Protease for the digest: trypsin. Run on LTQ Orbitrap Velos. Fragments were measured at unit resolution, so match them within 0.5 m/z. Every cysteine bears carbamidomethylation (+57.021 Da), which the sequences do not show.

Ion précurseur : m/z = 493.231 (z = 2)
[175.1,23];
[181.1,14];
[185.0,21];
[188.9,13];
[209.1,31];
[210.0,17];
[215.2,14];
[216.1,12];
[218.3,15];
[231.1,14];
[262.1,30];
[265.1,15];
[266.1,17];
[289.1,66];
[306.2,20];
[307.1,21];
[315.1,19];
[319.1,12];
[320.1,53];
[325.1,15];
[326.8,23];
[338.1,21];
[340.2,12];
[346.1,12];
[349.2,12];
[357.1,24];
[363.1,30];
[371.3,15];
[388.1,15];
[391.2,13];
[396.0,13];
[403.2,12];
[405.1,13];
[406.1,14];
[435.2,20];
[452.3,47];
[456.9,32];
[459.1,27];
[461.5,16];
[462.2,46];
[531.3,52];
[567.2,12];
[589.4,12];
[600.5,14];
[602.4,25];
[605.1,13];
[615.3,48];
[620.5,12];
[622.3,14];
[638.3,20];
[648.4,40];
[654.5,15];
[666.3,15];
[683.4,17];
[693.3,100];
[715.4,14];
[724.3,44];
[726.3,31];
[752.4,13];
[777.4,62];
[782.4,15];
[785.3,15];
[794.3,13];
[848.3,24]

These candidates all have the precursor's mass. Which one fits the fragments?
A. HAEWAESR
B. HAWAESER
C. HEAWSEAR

A
Tally of matched b and y ions: 13 for A, 6 for B and 9 for C.

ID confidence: confident
Peak annotations:
- 777.4: y_6
- 320.1: b_3-18
- 462.2: y_4
- 724.3: b_6
- 648.4: y_5
- 209.1: b_2
- 262.1: y_2
- 848.3: y_7
- 175.1: y_1
- 338.1: b_3
- 181.1: a_2
- 391.2: y_3